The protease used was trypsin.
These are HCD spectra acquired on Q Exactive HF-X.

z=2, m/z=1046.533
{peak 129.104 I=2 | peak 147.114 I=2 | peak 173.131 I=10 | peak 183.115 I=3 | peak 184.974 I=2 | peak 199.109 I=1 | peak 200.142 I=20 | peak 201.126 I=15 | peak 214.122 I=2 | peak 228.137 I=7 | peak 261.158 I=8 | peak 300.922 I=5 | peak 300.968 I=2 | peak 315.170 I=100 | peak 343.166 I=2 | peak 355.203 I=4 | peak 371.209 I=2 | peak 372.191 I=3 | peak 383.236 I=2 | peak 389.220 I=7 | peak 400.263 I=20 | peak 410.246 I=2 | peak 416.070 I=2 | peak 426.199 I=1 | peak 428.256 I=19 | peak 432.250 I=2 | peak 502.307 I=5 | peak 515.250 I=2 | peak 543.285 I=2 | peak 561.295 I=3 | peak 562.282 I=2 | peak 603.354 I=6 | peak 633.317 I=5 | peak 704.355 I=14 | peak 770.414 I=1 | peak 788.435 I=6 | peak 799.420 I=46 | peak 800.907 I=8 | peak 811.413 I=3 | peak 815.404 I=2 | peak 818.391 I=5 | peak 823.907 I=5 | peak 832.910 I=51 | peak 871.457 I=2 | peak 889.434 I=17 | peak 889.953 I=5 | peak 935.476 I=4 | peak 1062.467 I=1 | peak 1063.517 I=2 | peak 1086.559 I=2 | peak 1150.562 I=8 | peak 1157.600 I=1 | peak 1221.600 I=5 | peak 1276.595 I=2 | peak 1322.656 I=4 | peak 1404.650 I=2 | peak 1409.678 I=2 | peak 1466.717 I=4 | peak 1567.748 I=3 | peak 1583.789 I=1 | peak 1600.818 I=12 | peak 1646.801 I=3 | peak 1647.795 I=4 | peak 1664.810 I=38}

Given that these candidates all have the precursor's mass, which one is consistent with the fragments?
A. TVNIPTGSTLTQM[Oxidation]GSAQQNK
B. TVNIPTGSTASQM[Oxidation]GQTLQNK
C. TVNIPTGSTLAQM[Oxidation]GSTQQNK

B = TVNIPTGSTASQM[Oxidation]GQTLQNK. Matches among the b and y ions: 16 for A, 22 for B and 16 for C.

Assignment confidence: 99%
Explained peaks:
y1-18 129.104
y1 147.114
a2 173.131
b2-18 183.115
internal PT 199.109
internal NI-28 200.142
b2 201.126
internal VN 214.122
internal NI 228.137
y2 261.158
b3 315.170
internal PTGS 343.166
y3-18 371.209
y3-17 372.191
y3 389.220
a4 400.263
b4-18 410.246
b4 428.256
y4 502.307
internal PTGSTA 515.250
y5 603.354
b8 770.414
y7 788.435
y16-64^2 800.907
y16-18^2 823.907
y16^2 832.910
b9 871.457
y8 935.476
y9 1063.517
y10 1150.562
b12 1157.600
y11 1221.600
y12 1322.656
y13 1409.678
y14 1466.717
y15 1567.748
y16-64 1600.818
y16-18 1646.801
y16-17 1647.795
y16 1664.810